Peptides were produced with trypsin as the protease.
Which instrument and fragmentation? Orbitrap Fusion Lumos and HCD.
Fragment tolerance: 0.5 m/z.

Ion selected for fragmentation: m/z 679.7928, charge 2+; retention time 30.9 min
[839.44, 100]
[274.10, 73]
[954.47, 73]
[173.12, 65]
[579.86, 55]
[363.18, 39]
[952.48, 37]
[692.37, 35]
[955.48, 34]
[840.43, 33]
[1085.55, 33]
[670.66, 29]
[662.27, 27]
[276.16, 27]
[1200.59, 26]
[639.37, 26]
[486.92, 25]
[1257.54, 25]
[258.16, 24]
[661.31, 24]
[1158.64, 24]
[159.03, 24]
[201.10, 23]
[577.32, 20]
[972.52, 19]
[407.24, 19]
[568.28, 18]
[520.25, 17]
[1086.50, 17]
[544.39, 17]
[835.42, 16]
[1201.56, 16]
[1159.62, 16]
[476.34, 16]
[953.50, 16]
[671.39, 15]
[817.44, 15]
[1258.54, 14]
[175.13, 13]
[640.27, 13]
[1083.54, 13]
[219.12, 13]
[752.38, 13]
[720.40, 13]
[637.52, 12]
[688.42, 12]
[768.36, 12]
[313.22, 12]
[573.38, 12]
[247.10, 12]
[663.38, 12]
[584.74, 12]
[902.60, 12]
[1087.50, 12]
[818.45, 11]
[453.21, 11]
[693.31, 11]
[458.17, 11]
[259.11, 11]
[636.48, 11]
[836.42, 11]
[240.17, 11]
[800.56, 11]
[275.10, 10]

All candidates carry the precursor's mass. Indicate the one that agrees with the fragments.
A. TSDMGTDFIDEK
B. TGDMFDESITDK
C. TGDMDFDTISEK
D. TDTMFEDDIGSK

The answer is C, TGDMDFDTISEK.

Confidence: confident, 99%
Peak annotations:
- 839.44: y7
- 274.10: b3
- 954.47: y8
- 363.18: y3
- 692.37: y6
- 955.48: y8 13C
- 840.43: y7 13C
- 1085.55: y9
- 670.66: prec-18^2
- 276.16: y2
- 1200.59: y10
- 1257.54: y11
- 258.16: y2-18
- 159.03: b2
- 577.32: y5
- 520.25: b5
- 1086.50: y9 13C
- 1201.56: y10 13C
- 476.34: y4
- 1258.54: y11 13C
- 1083.54: b10
- 693.31: y6 13C